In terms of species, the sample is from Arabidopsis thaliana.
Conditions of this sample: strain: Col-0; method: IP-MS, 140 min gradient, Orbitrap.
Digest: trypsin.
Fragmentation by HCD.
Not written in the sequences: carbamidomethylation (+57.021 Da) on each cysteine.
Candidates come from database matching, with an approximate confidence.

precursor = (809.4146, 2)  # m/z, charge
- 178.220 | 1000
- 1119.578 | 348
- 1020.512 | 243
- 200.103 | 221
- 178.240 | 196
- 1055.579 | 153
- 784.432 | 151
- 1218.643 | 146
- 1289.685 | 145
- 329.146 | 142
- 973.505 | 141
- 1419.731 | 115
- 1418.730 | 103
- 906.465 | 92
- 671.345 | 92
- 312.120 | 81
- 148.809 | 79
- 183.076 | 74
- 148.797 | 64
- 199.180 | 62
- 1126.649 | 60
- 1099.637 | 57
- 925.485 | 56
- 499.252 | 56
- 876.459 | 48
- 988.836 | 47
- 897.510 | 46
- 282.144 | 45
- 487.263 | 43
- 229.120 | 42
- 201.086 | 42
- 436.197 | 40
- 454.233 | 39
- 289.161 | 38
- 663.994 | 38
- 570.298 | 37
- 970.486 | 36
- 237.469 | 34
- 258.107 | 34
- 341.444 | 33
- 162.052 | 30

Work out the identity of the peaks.
* 906.47 = y8
* 1020.51 = y9 +N
* 1119.58 = y10 +V
* 1218.64 = y11 +V
* 1289.69 = y12 +A
* 1418.73 = y13 +E
* 200.10 = b2 +AQ
* 329.15 = b3 +E
* 499.25 = b5 +AV
* 925.49 = b9
* 183.08 = b2-NH3
* 312.12 = b3-NH3
* 1419.73 = y13 isotope

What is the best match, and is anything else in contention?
{"AQEAVVNGRPFSETL": "very strong"}

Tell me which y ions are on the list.
y8, y9, y10, y11, y12 and y13.

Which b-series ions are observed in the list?
b2, b3, b5 and b9.

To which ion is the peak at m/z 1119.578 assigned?
mz=1119.578; ion=y10; description=the last 10 residues (VNGRPFSETL), charge 1+